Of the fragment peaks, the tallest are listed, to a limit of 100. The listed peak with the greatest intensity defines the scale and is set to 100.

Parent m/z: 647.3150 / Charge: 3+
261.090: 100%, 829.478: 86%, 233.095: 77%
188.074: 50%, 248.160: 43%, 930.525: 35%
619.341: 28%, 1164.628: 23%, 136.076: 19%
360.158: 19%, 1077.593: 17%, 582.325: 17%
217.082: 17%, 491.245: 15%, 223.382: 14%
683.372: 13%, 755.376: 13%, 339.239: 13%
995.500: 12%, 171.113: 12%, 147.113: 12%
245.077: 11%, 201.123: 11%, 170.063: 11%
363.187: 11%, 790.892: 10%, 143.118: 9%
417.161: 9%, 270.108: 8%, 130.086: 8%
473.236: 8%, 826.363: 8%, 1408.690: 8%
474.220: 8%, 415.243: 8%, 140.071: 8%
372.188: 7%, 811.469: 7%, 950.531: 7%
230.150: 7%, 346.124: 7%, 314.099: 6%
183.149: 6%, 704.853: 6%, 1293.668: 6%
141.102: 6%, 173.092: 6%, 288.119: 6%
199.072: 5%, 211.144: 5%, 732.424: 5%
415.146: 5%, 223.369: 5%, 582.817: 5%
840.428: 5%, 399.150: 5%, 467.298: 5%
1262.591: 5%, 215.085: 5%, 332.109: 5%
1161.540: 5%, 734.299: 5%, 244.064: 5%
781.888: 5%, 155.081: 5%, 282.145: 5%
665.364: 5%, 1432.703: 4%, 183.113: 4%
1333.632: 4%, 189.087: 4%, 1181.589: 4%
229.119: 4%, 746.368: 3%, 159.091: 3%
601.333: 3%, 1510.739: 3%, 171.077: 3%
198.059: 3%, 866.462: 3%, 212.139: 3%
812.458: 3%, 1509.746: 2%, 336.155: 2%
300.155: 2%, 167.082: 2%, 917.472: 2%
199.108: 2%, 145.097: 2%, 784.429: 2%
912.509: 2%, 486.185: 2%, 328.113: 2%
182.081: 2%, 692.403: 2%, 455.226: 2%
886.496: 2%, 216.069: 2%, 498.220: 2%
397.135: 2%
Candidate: MEVATDESFTPIKQDTK
Assignment confidence: 0.99
Chemical formula: C83H134N20O31S
Monoisotopic mass: 1938.9245 Da
Share of listed intensity explained: 77%
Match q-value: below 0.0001
Protein: inorganic diphosphatase (KK1_029858, A0A151S0Z7)
Location: 107-123
Organism: Cajanus cajan
Precursor neutral mass: 1938.923 Da
Residues the ladder does not order: M1-E2
Explained peaks: y1-NH3 130.09 | int VA-CO 143.12 | y1 147.11 | int VA 171.11 | y3-H2O²⁺ 173.09 | int PI-CO 183.15 | int TD-CO 189.09 | int TD-H2O 199.07 | int TP 199.11 | int EV-CO 201.12 | int PI 211.14 | int TD 217.08 | int EV 229.12 | y2-H2O 230.15 | a2 233.10 | int DE 245.08 | y2 248.16 | b2 261.09 | int ATD-H2O 270.11 | int EVA-H2O 282.15 | int ATD 288.12 | int EVA 300.16 | int DES-H2O 314.10 | int TDE-H2O 328.11 | int DES 332.11 | int SFT 336.16 | int PIK 339.24 | int TDE 346.12 | b3 360.16 | y3 363.19 | int KQD 372.19 | y7²⁺ 415.24 | int ATDE 417.16 | int PIKQ 467.30 | y4-H2O 473.24 | y4-NH3 474.22 | y4 491.25 | int PIKQD 582.33 | y10²⁺ 582.82 | y5-H2O 601.33 | y5 619.34 | int PIKQDT 683.37 | y12²⁺ 704.85 | y6 732.42 | y13-H2O²⁺ 746.37 | y13²⁺ 755.38 | y14-H2O²⁺ 781.89 | y14²⁺ 790.89 | y7-H2O 811.47 | y7-NH3 812.46 | y7 829.48 | y15²⁺ 840.43 | y8-H2O 912.51 | y8 930.53 | y9 1077.59 | y10 1164.63 | y11 1293.67 | y12 1408.69 | y13 1509.75 | y13 M+1 1510.74

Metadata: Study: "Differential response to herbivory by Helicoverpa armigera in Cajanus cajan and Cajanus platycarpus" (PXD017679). organism=Cajanus cajan. Sample conditions: material: leaf. The enzyme used for digestion was trypsin. Data were collected on Q Exactive HF.